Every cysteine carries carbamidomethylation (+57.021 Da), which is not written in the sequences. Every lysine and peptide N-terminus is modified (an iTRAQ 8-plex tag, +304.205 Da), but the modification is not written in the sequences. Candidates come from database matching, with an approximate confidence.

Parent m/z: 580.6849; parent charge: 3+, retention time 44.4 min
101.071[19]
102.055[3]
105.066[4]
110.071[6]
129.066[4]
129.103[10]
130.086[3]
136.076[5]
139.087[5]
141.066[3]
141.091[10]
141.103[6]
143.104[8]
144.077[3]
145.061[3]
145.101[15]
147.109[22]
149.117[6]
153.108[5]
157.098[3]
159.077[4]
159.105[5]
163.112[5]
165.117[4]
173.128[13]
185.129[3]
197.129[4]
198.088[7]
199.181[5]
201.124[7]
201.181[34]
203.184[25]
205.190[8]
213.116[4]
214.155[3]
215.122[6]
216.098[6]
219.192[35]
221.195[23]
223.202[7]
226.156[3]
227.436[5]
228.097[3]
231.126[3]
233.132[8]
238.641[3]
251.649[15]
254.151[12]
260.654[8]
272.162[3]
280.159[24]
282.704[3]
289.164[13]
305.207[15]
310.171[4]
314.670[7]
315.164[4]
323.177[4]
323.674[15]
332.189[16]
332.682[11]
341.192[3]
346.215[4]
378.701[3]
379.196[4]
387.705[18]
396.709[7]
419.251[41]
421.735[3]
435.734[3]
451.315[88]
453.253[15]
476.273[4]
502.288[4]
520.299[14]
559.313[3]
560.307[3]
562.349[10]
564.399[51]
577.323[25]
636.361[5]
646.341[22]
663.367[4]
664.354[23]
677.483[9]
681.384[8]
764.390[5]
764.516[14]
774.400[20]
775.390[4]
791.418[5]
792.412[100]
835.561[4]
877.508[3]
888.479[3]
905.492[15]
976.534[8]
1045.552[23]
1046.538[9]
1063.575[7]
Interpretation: NTGSQLASLLK (confidence 0.99)
Modified residues: only the fixed ones
Calculated monoisotopic mass: 1739.0403 Da
Explained intensity: 50%
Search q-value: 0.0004
From protein: NAD(+) hydrolase SARM1 (SARM1, A0A452DP93)
Taxon: Capra hircus
Neutral mass: 1739.033 Da
Order not shown by the fragments: none
Annotated peaks: Q immonium = 101.07; internal TG-H2O = 141.07; internal GS = 145.06; internal TG = 159.08; internal SL-CO = 173.13; internal LA = 185.13; internal SQ-H2O = 198.09; internal SL = 201.12; internal SQ = 216.10; internal LAS-H2O = 254.15; internal LAS = 272.16; y(2)++ = 282.70; b(1) = 419.25; y(1) = 451.32; b(2)-H2O = 502.29; b(2) = 520.30; b(3)-H2O = 559.31; y(2) = 564.40; b(3) = 577.32; a(4) = 636.36; b(4)-H2O = 646.34; b(4) = 664.35; y(3) = 677.48; y(4) = 764.52; b(5)-H2O = 774.40; b(5)-NH3 = 775.39; b(5) = 792.41; b(6) = 905.49; b(7) = 976.53; b(8)-H2O = 1045.55; b(8)-NH3 = 1046.54

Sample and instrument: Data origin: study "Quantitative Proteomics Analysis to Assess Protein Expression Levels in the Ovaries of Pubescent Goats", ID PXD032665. Derived from Capra hircus. Sample details: strain: Anhui white goat; material: ovary; itraq mix: prepubertal and pubertal ovaries. Proteins were subjected to digestion with trypsin. Instrument of acquisition: Q Exactive HF.